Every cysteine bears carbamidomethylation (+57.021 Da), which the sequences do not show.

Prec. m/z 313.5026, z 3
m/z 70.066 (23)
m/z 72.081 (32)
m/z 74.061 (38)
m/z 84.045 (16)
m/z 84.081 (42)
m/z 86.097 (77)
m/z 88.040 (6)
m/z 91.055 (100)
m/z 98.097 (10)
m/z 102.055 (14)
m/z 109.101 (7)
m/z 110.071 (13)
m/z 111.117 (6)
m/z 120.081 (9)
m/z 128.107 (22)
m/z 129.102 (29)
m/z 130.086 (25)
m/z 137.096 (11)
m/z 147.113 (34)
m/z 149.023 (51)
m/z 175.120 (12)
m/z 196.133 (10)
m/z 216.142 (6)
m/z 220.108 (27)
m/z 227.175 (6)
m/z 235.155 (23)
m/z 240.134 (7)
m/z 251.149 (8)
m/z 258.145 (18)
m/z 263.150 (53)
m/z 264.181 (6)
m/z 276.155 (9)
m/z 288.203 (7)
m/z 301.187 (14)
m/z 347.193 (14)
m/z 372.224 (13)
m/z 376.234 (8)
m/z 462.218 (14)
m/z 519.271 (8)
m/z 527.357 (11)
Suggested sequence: [+26.0157]-VHLTDAEK (confidence 85%)
Mass error: -1.0 ppm
Matched intensity: 58%
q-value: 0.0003
Neutral mass: 937.486 Da
Fragment assignments: imm V at 72.081 | y1 2+ at 74.061 | imm E-H2O at 84.045 | imm K-NH3 at 84.081 | imm L/I at 86.097 | imm D at 88.040 | a1 at 98.097 | imm E at 102.055 | imm H at 110.071 | y1-H2O at 129.102 | y1-NH3 at 130.086 | y1 at 147.113 | a2 at 235.155 | int(HL) at 251.149 | y2-H2O at 258.145 | b2 at 263.150 | y2 at 276.155 | y3 at 347.193 | b3 at 376.234 | y4 at 462.218

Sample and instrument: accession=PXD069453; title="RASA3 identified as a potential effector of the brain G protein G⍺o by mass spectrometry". Taxonomy: Mus musculus. Recorded for this sample: material: whole brain lysate immunoprecipitate; treatment: anti-Gαo IP, GDP; dose: 100 µM nucleotide; extract: gel plug in-gel tryptic digest. The digesting enzyme was trypsin. How were the spectra acquired? On Q Exactive Plus, using HCD.